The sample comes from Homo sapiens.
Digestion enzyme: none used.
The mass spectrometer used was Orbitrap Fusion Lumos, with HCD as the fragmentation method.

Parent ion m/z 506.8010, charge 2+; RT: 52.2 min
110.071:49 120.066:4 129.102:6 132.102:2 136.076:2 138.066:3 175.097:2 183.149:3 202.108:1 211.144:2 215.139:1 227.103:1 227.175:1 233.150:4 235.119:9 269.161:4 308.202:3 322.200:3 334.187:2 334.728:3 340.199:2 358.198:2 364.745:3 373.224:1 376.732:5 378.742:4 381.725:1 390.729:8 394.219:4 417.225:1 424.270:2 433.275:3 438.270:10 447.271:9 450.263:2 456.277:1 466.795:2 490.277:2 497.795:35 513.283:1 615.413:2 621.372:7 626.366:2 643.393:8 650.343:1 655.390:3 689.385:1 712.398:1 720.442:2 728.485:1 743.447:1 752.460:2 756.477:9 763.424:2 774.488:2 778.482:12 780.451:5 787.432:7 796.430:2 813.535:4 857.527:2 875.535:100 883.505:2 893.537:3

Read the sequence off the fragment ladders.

The precursor m/z of 506.8010 at charge 2+ translates to a neutral mass of 1011.587 Da.

In the y series, reading runs from the C-terminus and begins at water plus a proton (19.018):
y1 120.066: +101.048 = T
y2 233.150: +113.084 = L/I
y? 615.413: +382.263 = a gap that this step does not resolve
y? 778.482: +163.069 = Y
y? 875.535: +97.053 = P
Subtracting the last y ion from MH+: 137.06 = H

The b series goes from the N-terminus, and its starting value is a proton (1.007):
b2 235.119: +234.112 = possibly A + Y, or F + S, or H + P (order not shown)
b? 780.451: +545.332 = a gap that this step does not resolve
b? 893.537: +113.086 = L/I
Beyond the last b ion, up to the whole peptide (MH+, less water): 101.05 = T

So far the sequence reads HPY<382.263>LT, with masses in place of the unread parts. Any L could be I.

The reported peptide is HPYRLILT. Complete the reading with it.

Gap 382.263 -> RLI (382.269)
Total: 1011.587 Da calculated, 1011.587 Da from the precursor.

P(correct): 99%
Interpreted peaks:
* 110.071 = Imm-H
* 120.066 = y(1)
* 136.076 = Imm-Y
* 215.139 = y(2)-H2O
* 227.175 = internal-LI
* 233.150 = y(2)
* 235.119 = b(2)
* 334.187 = b(5) 2+
* 381.725 = b(6)-H2O 2+
* 390.729 = b(6) 2+
* 417.225 = internal-PYR
* 438.270 = y(7) 2+
* 447.271 = b(7) 2+
* 497.795 = parent-H2O 2+
* 615.413 = y(5)
* 643.393 = internal-PYRLI
* 650.343 = b(5)-NH3
* 752.460 = a(6)
* 756.477 = internal-PYRLIL
* 763.424 = b(6)-NH3
* 778.482 = y(6)
* 780.451 = b(6)
* 857.527 = y(7)-H2O
* 875.535 = y(7)
* 893.537 = b(7)